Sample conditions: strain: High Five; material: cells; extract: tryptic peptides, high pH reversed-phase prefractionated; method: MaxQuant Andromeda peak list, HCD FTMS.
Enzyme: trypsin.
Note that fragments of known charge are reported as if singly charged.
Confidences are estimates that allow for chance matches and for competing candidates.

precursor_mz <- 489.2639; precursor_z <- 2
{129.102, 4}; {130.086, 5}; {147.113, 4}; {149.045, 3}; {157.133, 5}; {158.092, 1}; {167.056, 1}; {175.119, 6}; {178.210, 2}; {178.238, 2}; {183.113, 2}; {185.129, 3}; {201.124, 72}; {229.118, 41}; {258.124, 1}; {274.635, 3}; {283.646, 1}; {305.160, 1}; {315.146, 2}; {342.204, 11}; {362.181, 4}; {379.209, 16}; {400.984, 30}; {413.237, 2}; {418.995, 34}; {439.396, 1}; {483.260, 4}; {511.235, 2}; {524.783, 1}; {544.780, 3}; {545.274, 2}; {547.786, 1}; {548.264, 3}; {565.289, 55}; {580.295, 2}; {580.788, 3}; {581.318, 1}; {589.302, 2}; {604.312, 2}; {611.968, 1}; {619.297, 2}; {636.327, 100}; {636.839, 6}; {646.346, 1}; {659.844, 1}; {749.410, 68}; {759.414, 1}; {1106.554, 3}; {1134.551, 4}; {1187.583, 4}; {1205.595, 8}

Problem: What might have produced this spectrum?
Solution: DLLAWGFR
How sure: 99%

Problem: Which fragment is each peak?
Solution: 157.133 (internal-LA-28) | 158.092 (y1-17) | 175.119 (y1) | 185.129 (internal-LA) | 201.124 (a2) | 229.118 (b2) | 258.124 (internal-AW) | 274.635 (y4-17^2) | 305.160 (y2-17) | 315.146 (internal-AWG) | 342.204 (b3) | 362.181 (y3-17) | 379.209 (y3) | 413.237 (b4) | 548.264 (y4-17) | 565.289 (y4) | 619.297 (y5-17) | 636.327 (y5) | 749.410 (y6)